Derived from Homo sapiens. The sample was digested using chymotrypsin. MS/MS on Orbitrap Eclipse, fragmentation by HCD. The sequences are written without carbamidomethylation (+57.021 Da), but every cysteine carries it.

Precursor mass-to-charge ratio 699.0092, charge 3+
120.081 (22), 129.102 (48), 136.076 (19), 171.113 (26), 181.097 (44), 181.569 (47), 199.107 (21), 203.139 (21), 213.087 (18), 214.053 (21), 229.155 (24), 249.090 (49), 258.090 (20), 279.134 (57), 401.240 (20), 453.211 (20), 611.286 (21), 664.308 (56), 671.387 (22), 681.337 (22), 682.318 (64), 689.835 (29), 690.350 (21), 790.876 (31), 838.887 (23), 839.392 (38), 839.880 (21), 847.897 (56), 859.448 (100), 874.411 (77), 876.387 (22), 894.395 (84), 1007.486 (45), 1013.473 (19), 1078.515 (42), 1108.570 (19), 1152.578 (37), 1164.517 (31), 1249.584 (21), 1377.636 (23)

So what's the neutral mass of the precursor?
From (m/z − 1.00728) × 3 we get 2094.006 Da.

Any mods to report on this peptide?
The answer is no.

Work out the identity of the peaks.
{"y2 +AL": 203.139, "y4 +PT": 401.240, "b4": 453.211, "b6 +GT": 611.286, "b7 +A": 682.318, "b9 +PD": 894.395, "b10 +I": 1007.486, "b11 +A": 1078.515, "b14^2 +GKD": 689.835, "b16^2 +MA": 790.876, "b17^2 +N": 847.897, "b7-18": 664.308, "b9-18": 876.387, "b17-18^2": 838.887, "int. PT-28": 171.113, "int. PT-18": 181.097, "int. PT": 199.107, "int. PD": 213.087, "b17-18^2 iso1": 839.392}

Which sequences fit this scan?
1) ESVHGTAPDIAGKDMANPTAL 0.99

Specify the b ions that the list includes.
b4, b6, b7, b9, b10, b11, b14, b16 and b17.

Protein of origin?
Isocitrate dehydrogenase [NAD] subunit alpha, mitochondrial (IDH3A, P50213), residues 287 to 307.

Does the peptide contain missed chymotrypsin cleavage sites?
It has none.